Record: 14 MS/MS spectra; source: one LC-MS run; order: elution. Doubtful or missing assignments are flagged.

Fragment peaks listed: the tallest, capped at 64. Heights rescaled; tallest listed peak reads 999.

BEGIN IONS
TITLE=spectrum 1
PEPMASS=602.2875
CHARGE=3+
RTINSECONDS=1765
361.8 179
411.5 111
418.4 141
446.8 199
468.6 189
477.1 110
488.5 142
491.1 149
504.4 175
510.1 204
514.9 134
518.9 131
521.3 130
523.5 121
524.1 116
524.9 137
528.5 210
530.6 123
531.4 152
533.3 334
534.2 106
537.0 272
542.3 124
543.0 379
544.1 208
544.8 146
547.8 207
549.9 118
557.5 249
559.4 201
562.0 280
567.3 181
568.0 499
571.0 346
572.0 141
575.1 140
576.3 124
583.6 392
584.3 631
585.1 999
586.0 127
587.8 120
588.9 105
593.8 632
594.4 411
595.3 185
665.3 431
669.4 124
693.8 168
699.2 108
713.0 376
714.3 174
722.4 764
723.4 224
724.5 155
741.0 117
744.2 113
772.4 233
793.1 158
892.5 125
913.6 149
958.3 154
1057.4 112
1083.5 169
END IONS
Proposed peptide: FN[+0.9840]AGHGQTVGIGAGQM[+15.9949]SR (0.70); FNAGHGQ[+0.9840]TVGIGAGQM[+15.9949]SR (0.25)
Identified fragments for the first candidate:
  537.0 y4
  594.4 y5
  665.3 y6
  722.4 y7
  418.4 y8++
  892.5 y9
  446.8 y9++
  585.1 b6
  713.0 b7
  1083.5 b11
  542.3 b11++
  571.0 b12++
  510.1 b5-H2O
  533.3 b11-H2O++
  586.0 b6 isotope
  595.3 y5 isotope
  723.4 y7 isotope

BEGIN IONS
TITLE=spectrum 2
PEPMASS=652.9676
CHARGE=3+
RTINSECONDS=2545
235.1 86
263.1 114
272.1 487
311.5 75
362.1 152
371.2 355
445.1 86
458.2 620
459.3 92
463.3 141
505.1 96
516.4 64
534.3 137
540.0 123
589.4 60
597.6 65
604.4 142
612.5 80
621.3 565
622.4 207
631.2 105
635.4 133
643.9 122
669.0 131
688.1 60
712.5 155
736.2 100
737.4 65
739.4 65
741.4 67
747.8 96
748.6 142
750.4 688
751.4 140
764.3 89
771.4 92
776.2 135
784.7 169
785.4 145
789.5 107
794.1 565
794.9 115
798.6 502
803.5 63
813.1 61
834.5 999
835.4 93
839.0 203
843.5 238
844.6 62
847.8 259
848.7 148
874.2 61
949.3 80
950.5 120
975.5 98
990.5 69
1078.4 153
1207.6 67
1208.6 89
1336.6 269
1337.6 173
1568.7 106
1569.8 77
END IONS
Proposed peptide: VYVTADN[+0.9840]GQEEEYSVPR (0.95)
Identified fragments:
  272.1 y2
  371.2 y3
  458.2 y4
  621.3 y5
  505.1 y8++
  597.6 y10++
  712.5 y12++
  747.8 y13++
  798.6 y14++
  847.8 y15++
  263.1 b2
  362.1 b3
  463.3 b4
  534.3 b5
  764.3 b7
  949.3 b9
  1078.4 b10
  540.0 b10++
  1207.6 b11
  1336.6 b12
  669.0 b12++
  794.1 b14++
  843.5 b15++
  990.5 y8-H2O
  789.5 y14-H2O++
  839.0 y15-H2O++
  631.2 b6-H2O
  741.4 b13-H2O++
  784.7 b14-H2O++
  834.5 b15-H2O++
  235.1 a2
  604.4 b11++ or y5-NH3
  750.4 y6 or b13++
  459.3 y4 isotope
  622.4 y5 isotope
  1337.6 b12 isotope

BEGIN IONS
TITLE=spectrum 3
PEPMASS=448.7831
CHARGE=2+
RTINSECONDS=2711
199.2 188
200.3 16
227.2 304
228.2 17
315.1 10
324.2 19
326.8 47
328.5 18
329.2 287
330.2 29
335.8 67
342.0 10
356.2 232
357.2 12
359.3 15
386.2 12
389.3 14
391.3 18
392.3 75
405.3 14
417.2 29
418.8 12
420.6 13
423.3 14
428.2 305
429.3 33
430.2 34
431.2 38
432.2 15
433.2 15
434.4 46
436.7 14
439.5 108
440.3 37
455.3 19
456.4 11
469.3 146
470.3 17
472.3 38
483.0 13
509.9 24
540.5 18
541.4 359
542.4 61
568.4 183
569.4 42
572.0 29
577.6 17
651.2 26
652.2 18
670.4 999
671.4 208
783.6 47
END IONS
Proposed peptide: not identified

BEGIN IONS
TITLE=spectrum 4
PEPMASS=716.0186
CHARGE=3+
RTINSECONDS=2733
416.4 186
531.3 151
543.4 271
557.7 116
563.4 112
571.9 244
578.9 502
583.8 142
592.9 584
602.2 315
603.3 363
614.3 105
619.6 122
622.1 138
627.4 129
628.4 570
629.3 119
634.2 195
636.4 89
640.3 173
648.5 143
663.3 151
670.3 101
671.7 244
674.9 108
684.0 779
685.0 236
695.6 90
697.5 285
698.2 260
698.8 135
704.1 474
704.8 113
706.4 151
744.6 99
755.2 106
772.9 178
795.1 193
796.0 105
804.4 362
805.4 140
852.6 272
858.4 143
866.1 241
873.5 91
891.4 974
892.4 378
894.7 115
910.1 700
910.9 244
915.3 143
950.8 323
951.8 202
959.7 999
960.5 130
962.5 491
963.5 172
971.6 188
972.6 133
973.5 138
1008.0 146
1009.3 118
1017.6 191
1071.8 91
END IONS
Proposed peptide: unknown

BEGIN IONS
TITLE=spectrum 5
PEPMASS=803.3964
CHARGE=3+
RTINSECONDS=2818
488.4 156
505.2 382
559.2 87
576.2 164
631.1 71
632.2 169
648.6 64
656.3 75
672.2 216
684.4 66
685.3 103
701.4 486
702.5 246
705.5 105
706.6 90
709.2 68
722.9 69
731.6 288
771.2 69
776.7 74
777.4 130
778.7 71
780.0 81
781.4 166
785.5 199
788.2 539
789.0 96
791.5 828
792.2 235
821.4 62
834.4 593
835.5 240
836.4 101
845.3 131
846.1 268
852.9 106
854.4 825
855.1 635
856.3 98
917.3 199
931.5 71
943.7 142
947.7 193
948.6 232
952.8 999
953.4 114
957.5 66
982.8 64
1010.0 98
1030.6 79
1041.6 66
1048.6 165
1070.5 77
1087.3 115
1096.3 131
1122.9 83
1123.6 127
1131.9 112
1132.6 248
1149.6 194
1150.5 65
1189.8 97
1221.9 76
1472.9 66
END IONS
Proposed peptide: KYNVPVPGGEM[+15.9949]ATTLEQ[+0.9840]ADTAAK (0.98)
Identified fragments:
  576.2 y6
  705.5 y7
  834.4 y8
  947.7 y9
  1048.6 y10
  1149.6 y11
  777.4 y15++
  854.4 y17++
  701.4 b6
  1041.6 b10
  731.6 b14++
  788.2 b15++
  852.9 b16++
  917.3 b17++
  1010.0 b19++
  1096.3 b21++
  1030.6 y10-H2O
  781.4 b7-NH3
  488.4 b4-NH3 or y5-NH3
  505.2 y5 or b4
  943.7 b18-H2O++ or y19-H2O++
  952.8 y19++ or b18++
  1131.9 b22++ or y22-H2O++
  702.5 b6 isotope
  835.5 y8 isotope
  1150.5 y11 isotope

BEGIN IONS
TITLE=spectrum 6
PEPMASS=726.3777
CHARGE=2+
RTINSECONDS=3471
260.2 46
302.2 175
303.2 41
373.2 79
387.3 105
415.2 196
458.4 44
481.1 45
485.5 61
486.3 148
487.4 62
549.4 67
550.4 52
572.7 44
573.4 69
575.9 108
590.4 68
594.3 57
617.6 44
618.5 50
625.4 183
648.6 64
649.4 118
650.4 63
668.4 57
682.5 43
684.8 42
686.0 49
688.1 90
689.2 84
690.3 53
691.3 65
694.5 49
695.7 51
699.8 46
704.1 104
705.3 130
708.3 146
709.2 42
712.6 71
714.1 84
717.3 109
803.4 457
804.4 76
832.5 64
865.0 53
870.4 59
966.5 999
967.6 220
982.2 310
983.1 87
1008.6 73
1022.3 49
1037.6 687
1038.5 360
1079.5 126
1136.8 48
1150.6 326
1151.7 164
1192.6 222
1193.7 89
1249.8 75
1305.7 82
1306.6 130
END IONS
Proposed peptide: no reliable match

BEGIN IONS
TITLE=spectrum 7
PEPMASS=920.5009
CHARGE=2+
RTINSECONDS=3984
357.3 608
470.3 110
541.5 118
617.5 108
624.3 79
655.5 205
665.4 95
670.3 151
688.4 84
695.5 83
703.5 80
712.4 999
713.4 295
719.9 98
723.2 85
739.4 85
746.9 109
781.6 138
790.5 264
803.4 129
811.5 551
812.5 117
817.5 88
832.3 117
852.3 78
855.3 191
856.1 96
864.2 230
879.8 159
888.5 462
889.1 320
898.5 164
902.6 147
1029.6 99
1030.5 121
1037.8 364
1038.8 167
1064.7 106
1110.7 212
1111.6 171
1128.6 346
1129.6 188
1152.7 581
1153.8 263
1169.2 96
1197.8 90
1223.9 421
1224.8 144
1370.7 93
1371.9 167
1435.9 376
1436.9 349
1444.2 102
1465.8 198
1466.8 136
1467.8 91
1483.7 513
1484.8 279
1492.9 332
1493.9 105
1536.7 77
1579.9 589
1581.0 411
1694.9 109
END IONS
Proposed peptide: IM[+15.9949]SGPDADILVGNALPLK (0.99)
Identified fragments:
  357.3 y3
  470.3 y4
  541.5 y5
  655.5 y6
  712.4 y7
  811.5 y8
  1037.8 y10
  1152.7 y11
  1223.9 y12
  1435.9 y14
  1492.9 y15
  746.9 y15++
  1579.9 y16
  790.5 y16++
  864.2 y17++
  617.5 b6
  688.4 b7
  803.4 b8
  1029.6 b10
  1128.6 b11
  1370.7 b14
  1483.7 b15
  695.5 y7-NH3
  781.6 y16-H2O++
  898.5 b9-H2O
  1465.8 b15-H2O
  670.3 b7-H2O or y13++
  713.4 y7 isotope
  812.5 y8 isotope
  1038.8 y10 isotope
  1129.6 b11 isotope
  1153.8 y11 isotope
  1224.8 y12 isotope
  1436.9 y14 isotope
  1484.8 b15 isotope
  1493.9 y15 isotope
  1581.0 y16 isotope

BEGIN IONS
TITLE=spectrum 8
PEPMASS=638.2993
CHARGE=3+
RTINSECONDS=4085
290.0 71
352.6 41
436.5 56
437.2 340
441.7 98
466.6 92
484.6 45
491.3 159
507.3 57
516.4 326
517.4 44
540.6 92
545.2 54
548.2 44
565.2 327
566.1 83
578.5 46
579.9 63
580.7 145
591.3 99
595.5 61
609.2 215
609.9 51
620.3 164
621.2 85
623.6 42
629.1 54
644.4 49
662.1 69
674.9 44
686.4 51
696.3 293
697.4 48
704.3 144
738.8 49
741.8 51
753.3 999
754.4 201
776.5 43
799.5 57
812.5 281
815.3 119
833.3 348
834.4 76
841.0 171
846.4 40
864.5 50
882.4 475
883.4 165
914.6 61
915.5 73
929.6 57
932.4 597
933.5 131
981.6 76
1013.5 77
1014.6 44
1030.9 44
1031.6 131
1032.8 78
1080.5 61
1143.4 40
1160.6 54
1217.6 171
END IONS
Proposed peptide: unknown

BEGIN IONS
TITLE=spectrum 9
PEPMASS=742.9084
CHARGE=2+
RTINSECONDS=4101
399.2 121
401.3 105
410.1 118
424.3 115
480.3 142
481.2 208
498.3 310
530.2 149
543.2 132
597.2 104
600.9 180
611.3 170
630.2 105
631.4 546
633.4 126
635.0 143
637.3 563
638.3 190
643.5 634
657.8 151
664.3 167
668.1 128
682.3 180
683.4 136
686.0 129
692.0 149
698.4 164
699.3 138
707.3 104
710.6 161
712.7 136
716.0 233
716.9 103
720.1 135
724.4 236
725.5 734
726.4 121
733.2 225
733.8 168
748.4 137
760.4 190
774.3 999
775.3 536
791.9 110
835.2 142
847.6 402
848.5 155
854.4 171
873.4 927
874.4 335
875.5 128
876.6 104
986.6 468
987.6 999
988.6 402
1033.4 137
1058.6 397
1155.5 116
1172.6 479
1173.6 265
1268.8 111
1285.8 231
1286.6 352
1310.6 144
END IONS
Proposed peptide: IGLDVLVHGEFER selected as M+1 (0.90)
Identified fragments:
  637.3 y5
  774.3 y6
  873.4 y7
  986.6 y8
  600.9 y10++
  686.0 y12++
  399.2 b4
  498.3 b5
  611.3 b6
  847.6 b8
  480.3 b5-H2O
  638.3 y5 isotope
  775.3 y6 isotope
  848.5 b8 isotope
  874.4 y7 isotope

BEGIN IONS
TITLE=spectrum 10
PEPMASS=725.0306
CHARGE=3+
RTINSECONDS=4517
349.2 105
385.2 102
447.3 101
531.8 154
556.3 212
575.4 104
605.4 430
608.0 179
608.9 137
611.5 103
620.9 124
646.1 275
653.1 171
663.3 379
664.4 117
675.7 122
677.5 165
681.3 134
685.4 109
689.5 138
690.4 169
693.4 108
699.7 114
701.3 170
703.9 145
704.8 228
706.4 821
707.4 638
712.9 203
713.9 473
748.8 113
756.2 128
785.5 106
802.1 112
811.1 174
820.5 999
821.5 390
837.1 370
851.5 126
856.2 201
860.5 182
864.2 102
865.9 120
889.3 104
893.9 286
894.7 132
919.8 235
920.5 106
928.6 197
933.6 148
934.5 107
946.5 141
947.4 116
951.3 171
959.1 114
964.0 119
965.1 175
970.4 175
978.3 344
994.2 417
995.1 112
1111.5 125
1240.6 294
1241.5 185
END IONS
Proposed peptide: not identified

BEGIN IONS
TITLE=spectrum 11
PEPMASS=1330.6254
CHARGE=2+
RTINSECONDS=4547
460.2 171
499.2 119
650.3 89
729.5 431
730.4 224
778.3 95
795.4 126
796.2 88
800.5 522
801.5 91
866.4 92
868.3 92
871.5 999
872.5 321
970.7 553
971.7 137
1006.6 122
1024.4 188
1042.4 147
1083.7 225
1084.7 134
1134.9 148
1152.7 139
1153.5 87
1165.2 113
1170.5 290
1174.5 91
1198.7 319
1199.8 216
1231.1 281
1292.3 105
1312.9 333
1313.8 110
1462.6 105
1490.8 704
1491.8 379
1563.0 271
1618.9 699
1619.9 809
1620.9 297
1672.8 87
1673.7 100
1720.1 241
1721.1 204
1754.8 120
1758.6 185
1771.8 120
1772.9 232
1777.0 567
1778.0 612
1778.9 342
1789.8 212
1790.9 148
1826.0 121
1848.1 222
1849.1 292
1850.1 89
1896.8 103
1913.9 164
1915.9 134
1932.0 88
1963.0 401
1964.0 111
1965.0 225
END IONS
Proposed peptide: EANYGYN[+0.9840]AGTGAYEDLVAAGVIDPTK (0.80); EAN[+0.9840]YGYNAGTGAYEDLVAAGVIDPTK (0.15)
Identified fragments for the first candidate:
  729.5 y7
  800.5 y8
  871.5 y9
  970.7 y10
  1083.7 y11
  1198.7 y12
  1490.8 y14
  1618.9 y16
  1777.0 y18
  1848.1 y19
  1963.0 y20
  1231.1 y24++
  1042.4 b10
  1170.5 b12
  1462.6 b14
  1789.8 b17
  795.4 b7-H2O
  866.4 b8-H2O
  1024.4 b10-H2O
  1672.8 b16-H2O
  1673.7 b16-NH3
  1771.8 b17-H2O
  460.2 y4 or b4-H2O
  730.4 y7 isotope
  801.5 y8 isotope
  872.5 y9 isotope
  971.7 y10 isotope
  1084.7 y11 isotope
  1199.8 y12 isotope
  1491.8 y14 isotope
  1619.9 y16 isotope
  1778.0 y18 isotope
  1790.9 b17 isotope
  1849.1 y19 isotope
  1964.0 y20 isotope

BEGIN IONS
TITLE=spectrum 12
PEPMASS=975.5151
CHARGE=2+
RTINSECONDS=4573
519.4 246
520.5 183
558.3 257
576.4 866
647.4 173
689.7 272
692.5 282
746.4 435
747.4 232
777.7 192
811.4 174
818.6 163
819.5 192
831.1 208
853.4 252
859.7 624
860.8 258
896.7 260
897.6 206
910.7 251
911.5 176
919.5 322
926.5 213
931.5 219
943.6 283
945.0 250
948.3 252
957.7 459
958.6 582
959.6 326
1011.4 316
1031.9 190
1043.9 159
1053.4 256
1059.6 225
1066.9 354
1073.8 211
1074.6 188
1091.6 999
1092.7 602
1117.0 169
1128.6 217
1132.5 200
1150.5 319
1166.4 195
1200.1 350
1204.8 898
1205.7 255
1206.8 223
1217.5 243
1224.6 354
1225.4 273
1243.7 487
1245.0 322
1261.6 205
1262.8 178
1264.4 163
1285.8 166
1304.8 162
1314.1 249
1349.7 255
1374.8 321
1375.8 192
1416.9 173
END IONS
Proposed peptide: ALAYDIVLN[+0.9840]GTELGSGSIR (0.98)
Identified fragments:
  519.4 y5
  576.4 y6
  818.6 y8
  919.5 y9
  1091.6 y11
  1204.8 y12
  1416.9 y14
  647.4 b6
  746.4 b7
  859.7 b8
  1132.5 b11
  1261.6 b12
  1374.8 b13
  747.4 b7 isotope
  860.8 b8 isotope
  1092.7 y11 isotope
  1205.7 y12 isotope
  1262.8 b12 isotope
  1375.8 b13 isotope

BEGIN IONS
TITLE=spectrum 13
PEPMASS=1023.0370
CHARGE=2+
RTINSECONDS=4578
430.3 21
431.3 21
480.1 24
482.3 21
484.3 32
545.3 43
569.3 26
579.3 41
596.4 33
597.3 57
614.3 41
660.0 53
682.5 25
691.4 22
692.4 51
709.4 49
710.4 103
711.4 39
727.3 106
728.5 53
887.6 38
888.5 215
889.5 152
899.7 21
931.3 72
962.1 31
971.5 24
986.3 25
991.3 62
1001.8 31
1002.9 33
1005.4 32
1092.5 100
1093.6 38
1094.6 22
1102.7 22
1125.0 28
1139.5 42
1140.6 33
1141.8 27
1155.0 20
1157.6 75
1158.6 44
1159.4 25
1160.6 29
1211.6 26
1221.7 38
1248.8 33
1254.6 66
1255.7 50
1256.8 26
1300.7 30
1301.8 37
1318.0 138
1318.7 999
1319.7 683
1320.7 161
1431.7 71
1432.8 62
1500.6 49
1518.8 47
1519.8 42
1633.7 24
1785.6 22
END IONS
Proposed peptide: AILNDSLPEGMPYVN[+0.9840]GLLK (0.95)
Identified fragments:
  430.3 y4
  545.3 y5
  1092.5 y10
  1318.7 y12
  660.0 y12++
  1431.7 y13
  1518.8 y14
  1633.7 y15
  614.3 b6
  727.3 b7
  1500.6 b14
  887.6 y8-NH3
  1300.7 y12-H2O
  597.3 b6-NH3
  709.4 b7-H2O
  710.4 b7-NH3
  711.4 b7-NH3 isotope
  728.5 b7 isotope
  1093.6 y10 isotope
  1319.7 y12 isotope
  1432.8 y13 isotope
  1519.8 y14 isotope

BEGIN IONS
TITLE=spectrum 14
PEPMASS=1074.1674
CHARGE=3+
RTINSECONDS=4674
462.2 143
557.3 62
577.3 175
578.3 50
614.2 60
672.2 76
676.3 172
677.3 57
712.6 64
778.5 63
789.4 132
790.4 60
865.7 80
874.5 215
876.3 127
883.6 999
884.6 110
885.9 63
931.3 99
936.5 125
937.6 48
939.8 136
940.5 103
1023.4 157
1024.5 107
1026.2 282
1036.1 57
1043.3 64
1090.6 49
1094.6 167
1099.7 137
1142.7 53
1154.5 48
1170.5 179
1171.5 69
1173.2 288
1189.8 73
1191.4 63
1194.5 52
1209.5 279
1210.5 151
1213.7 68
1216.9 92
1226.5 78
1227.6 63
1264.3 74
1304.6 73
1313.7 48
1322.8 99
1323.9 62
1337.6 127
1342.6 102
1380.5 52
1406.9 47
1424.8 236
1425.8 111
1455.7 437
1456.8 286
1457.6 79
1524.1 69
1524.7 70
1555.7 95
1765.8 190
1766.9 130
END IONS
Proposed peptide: DM[+15.9949]KEQEVFFGDIPLMSQN[+0.9840]GTFIVN[+0.9840]GTER (0.98)
Identified fragments:
  462.2 y4
  577.3 y5
  676.3 y6
  789.4 y7
  936.5 y8
  1094.6 y10
  1337.6 y12
  1424.8 y13
  1555.7 y14
  778.5 y14++
  1765.8 y16
  883.6 y16++
  939.8 y17++
  1026.2 y19++
  1099.7 y20++
  1173.2 y21++
  876.3 b7
  1023.4 b8
  1170.5 b9
  614.2 b10++
  1455.7 b12
  1216.9 b21++
  1322.8 b23++
  1524.1 b27++
  874.5 y16-H2O++
  1090.6 y20-H2O++
  1213.7 y22-H2O++
  1313.7 b23-H2O++
  1524.7 a13
  1209.5 y11 or b10-H2O
  578.3 y5 isotope
  677.3 y6 isotope
  790.4 y7 isotope
  937.6 y8 isotope
  1024.5 b8 isotope
  1171.5 b9 isotope
  1425.8 y13 isotope
  1456.8 b12 isotope
  1766.9 y16 isotope

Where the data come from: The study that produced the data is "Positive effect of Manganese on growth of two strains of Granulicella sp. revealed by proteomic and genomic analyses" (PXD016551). The sample was obtained from Granulicella sp. Recorded for this sample: strain: WH15; genome: CP042596; material: cells (cytosolic protein extract); time: day 4 of growth; medium: PSYL5 medium. The digest was prepared with trypsin. MS instrument: LTQ Orbitrap Velos | fragmentation: CID. Fragment tolerance: 0.5 m/z.